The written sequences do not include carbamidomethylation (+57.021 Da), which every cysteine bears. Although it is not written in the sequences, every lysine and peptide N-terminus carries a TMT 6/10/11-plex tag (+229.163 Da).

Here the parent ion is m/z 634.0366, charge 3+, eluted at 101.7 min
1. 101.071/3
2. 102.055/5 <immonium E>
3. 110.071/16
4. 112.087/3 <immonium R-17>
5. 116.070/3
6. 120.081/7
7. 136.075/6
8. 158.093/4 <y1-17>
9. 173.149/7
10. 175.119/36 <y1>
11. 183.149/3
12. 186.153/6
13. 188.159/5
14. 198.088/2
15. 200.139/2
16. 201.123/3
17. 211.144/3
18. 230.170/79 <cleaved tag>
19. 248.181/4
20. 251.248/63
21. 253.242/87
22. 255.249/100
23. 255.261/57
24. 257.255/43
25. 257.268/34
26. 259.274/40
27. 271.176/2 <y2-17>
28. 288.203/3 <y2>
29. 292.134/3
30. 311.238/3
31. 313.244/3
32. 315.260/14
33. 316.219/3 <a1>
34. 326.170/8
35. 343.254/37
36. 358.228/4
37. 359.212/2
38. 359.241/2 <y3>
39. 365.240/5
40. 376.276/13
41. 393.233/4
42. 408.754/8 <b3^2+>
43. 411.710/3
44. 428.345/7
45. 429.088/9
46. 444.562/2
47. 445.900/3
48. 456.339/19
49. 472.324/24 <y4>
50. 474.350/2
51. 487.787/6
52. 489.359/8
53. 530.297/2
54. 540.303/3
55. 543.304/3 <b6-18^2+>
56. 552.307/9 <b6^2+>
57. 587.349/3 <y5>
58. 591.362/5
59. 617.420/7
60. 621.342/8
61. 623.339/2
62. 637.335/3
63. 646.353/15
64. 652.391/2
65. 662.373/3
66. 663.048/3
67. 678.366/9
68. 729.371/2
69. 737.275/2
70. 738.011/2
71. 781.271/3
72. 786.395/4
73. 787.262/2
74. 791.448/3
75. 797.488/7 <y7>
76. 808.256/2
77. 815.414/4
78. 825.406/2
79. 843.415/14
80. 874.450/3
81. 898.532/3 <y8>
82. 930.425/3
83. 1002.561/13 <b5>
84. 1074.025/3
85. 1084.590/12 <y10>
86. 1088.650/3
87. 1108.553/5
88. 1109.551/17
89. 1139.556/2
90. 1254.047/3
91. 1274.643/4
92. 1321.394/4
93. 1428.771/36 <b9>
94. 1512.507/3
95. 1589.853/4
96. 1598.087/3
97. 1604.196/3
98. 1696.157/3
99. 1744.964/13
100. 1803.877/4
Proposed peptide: NKDGETPLDIAIR
Match probability: 0.99
Modified residues: only the fixed ones | Monoisotopic mass: 1899.0831 Da | Error: +2.5 ppm | Matched intensity: 24% | Backbone bonds with an ion: 8 of 12 | From protein: Ankyrin repeat domain 22 (A0A3Q2DC03) | Location: 165-177 | Protein's organism: Cyprinodon variegatus | Order not fixed by the main ion series: N1-D3, G4-E5, P7-L8

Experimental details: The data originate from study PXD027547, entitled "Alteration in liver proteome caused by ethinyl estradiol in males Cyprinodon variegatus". The biological material was derived from Cyprinodon variegatus. Sample conditions: run type: fraction series; material: liver; sex: male; TMT mix: 5 ethinyl estradiol 100 ng/L pools and 5 solvent control (DMSO) pools; time: 7 days exposure. The protein sample was treated with trypsin for digestion. The data come from LTQ Orbitrap Elite.